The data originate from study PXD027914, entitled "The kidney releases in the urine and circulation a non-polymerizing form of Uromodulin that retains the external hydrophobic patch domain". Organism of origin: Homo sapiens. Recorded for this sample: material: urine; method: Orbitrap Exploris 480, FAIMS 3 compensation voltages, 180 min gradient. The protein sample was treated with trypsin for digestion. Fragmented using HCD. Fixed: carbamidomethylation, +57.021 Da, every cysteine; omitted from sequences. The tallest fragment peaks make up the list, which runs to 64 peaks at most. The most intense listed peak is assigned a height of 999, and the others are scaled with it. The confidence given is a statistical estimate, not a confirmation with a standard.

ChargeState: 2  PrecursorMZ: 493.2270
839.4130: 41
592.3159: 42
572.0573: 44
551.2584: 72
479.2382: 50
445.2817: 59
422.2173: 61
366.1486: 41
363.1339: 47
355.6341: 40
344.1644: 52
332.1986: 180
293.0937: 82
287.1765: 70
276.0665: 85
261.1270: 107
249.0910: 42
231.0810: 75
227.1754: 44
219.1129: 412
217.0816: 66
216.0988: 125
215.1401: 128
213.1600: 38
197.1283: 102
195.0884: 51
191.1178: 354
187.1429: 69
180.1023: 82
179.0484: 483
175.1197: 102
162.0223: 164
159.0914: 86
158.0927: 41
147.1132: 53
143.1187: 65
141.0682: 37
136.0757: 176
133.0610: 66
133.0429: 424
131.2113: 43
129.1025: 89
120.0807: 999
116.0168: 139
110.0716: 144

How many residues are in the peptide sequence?
The peptide has 8 residues.

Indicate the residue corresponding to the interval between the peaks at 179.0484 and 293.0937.
Delta = 114.0453; match: asparagine (N) (residue mass 114.0429).

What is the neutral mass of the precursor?
From (m/z − 1.00728) × 2 we get 984.439 Da.

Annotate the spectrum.
Imm-F 120.08, Imm-C(cam) 133.04, y1 179.05, a2 191.12, TN internal 216.10, b2 219.11, LL internal 227.18, M[Oxidation]T-H2O internal 231.08, M[Oxidation]T internal 249.09, LM[Oxidation] internal 261.13, y2-NH3 276.07, y2 293.09, b3 332.20, M[Oxidation]TN internal 363.13, b4 445.28, b5 592.32

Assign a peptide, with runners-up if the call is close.
FALLM[Oxidation]TNC
Match probability: 0.99

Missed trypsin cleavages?
Zero.

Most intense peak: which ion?
Peak at m/z 120.0807, assigned Imm-F: the immonium ion of phenylalanine.